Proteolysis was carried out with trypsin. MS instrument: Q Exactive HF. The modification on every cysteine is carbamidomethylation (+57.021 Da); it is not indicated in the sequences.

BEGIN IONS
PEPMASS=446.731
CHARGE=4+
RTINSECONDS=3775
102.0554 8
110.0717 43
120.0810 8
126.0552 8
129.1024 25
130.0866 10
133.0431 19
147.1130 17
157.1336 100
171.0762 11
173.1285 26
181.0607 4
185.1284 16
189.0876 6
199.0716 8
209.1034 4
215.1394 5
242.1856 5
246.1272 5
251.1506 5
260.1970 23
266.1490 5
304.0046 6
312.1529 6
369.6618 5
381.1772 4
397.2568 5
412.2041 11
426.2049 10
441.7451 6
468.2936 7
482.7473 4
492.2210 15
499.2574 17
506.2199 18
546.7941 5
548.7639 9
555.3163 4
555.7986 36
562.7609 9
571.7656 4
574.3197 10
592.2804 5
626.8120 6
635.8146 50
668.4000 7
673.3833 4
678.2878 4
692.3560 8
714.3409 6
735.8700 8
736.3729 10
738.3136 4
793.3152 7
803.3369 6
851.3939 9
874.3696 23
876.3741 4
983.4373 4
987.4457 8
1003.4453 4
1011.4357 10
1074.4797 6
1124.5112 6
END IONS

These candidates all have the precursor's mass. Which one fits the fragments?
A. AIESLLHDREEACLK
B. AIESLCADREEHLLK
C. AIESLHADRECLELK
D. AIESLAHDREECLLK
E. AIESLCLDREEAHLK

Choice E (AIESLCLDREEAHLK). Looking at matched b and y ions, we get 6 for A, 7 for B, 6 for C, 6 for D and 11 for E.

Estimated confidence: 99%
Annotation: 147.1130 (y1); 260.1970 (y2); 397.2568 (y3); 468.2936 (y4); 441.7451 (y7++); 499.2574 (y8++); 555.7986 (y9++); 635.8146 (y10++); 692.3560 (y11++); 735.8700 (y12++); 185.1284 (b2); 129.1024 (y1-H2O); 130.0866 (y1-NH3); 242.1856 (y2-H2O); 546.7941 (y9-H2O++); 626.8120 (y10-H2O++); 157.1336 (a2); 209.1034 (int. AH); 251.1506 (int. HL); 102.0554 (imm. E); 110.0717 (imm. H); 133.0431 (imm. C(cam)); 736.3729 (y12++ isotope)